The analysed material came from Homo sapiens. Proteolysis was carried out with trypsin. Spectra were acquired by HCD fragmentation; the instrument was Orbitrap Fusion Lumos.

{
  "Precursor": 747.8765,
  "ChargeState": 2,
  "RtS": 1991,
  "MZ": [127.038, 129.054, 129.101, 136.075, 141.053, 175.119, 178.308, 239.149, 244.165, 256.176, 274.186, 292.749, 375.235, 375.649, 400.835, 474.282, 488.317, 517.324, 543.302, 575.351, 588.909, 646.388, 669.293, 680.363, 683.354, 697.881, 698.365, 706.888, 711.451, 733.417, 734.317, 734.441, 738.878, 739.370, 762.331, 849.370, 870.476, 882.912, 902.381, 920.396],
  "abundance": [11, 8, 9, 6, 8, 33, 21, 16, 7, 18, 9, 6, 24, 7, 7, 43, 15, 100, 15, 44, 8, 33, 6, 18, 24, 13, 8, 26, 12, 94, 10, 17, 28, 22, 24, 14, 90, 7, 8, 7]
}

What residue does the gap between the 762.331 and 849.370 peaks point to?
Gap: 87.039 | Match: serine (S) | Residue mass: 87.032

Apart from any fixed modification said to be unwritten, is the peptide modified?
Yes, the peptide bears trioxidation on C5.

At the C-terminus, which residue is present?
Arginine, R.

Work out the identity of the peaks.
733.417 is y7 | 870.476 is y8 | 575.351 is y5 | 474.282 is b4 | 175.119 is y1 | 646.388 is y6 | 738.878 is parent-H2O^2 | 375.235 is y3 | 762.331 is b6 | 739.370 is parent-NH3^2 | 256.176 is b2 | 239.149 is b2-NH3 | 488.317 is y4 | 849.370 is b7 | 274.186 is y2 | 902.381 is b8-H2O | 920.396 is b8

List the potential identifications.
VRFAC(triox)HSASLTVR
Estimated probability: 90%

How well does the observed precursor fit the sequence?
theoretical_mz=747.8777; error=-1.6 ppm.

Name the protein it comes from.
Non-POU domain-containing octamer-binding protein (NONO, Q15233), residues 141 to 153.